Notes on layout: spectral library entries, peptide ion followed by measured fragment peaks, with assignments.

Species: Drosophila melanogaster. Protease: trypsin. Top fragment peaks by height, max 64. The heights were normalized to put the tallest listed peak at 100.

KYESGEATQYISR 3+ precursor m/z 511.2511
```text
(110.071 | 12)
(111.783 | 7)
(120.081 | 29)
(129.102 | 29)
(136.067 | 7)
(136.076 | 64) "imm. Y"
(136.230 | 9)
(137.974 | 9)
(144.470 | 8)
(175.120 | 29) "y1"
(182.083 | 10)
(184.477 | 10)
(185.164 | 11)
(187.109 | 11)
(187.145 | 48)
(191.074 | 9)
(207.218 | 10)
(217.084 | 10) "int. ES"
(245.127 | 18) "y2-17"
(262.152 | 42) "y2"
(282.134 | 12)
(316.693 | 82)
(345.170 | 17)
(375.238 | 47) "y3"
(397.202 | 12)
(538.301 | 100) "y4"
(565.268 | 18) "b5"
(649.334 | 35) "y5-17"
(650.324 | 14)
(666.356 | 48) "y5"
(694.308 | 31) "b6"
(747.322 | 13)
(765.347 | 29) "b7"
(807.365 | 35)
(848.386 | 19) "b8-18"
(1145.144 | 13)
```
Chance of being right: 0.99

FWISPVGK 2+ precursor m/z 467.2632
```text
(110.072 | 6)
(120.072 | 6)
(120.081 | 95) "imm. F"
(129.102 | 13) "y1-18"
(130.066 | 4)
(130.087 | 4) "y1-17"
(132.081 | 14)
(136.076 | 36)
(140.143 | 6)
(143.119 | 7)
(147.092 | 9)
(147.113 | 14) "y1"
(157.134 | 4)
(159.092 | 24) "imm. W"
(169.134 | 18) "int. PV-28"
(170.062 | 7)
(170.118 | 4)
(175.087 | 100)
(175.119 | 15)
(185.095 | 5) "int. SP"
(186.124 | 6) "y2-18"
(187.087 | 23)
(197.129 | 8) "int. PV"
(201.124 | 15) "int. IS"
(204.135 | 41) "y2"
(207.112 | 4)
(217.134 | 6)
(240.993 | 5)
(249.160 | 8)
(254.152 | 7) "int. PVG"
(261.138 | 5)
(266.138 | 6)
(266.730 | 4)
(272.175 | 7)
(280.167 | 9) "int. ISP-18"
(284.163 | 8) "int. SPV"
(298.177 | 4) "int. ISP"
(303.205 | 9) "y3"
(306.161 | 51) "a2"
(309.205 | 4)
(334.156 | 31) "b2"
(341.185 | 6) "int. SPVG"
(364.167 | 5)
(369.252 | 6)
(382.247 | 9) "y4-18"
(385.219 | 11) "y7-17(2+)"
(396.157 | 7)
(400.257 | 86) "y4"
(404.359 | 4)
(423.158 | 5)
(437.184 | 6)
(454.266 | 5)
(460.290 | 9)
(469.280 | 6) "y5-18"
(487.290 | 58) "y5"
(582.362 | 5) "y6-18"
(586.381 | 4)
(600.374 | 66) "y6"
(607.355 | 8)
(608.235 | 4)
(656.349 | 5)
(704.418 | 8)
(769.416 | 5)
(786.449 | 13) "y7"
```
Chance of being right: 0.99